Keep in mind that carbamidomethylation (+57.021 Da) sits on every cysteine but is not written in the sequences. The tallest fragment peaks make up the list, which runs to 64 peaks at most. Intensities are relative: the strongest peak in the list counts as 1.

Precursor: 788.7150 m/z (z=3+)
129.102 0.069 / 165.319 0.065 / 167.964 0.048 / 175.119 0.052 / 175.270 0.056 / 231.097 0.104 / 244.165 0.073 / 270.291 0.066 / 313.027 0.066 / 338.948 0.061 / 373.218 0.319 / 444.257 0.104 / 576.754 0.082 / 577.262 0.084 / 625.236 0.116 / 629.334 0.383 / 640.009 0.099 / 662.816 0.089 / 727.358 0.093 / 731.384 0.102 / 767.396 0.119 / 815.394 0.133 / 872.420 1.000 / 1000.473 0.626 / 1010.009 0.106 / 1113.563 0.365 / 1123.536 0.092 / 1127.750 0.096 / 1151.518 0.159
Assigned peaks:
175.119 → y1+ +R
373.218 → y3+ +PT
444.257 → y4+ +A
629.334 → y6+ +GQ
815.394 → y8+ +GE
872.420 → y9+ +G
1000.473 → y10+ +Q
1113.563 → y11+ +L
231.097 → a2+
Sequence: EEVKEAYMGNVLQGGEGQAPTR picked at isotope +1
Confidence: high, 90%
Alternatives: none in contention
Modified residues: none; Formula: C99H159N29O36S; Calculated mass: 2362.1223 Da; Matched intensity: 64%; Bond coverage: 8 of 21; Protein: Acetyl-CoA acetyltransferase, mitochondrial (ACAT1, P24752); Observed mass: 2363.123 Da (M+1 peak); Order not shown by the fragments: E1-V11, G15-E16, G17-Q18, P20-T21

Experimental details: The biological material was derived from Homo sapiens. Proteolysis: trypsin. Fragmentation method: HCD.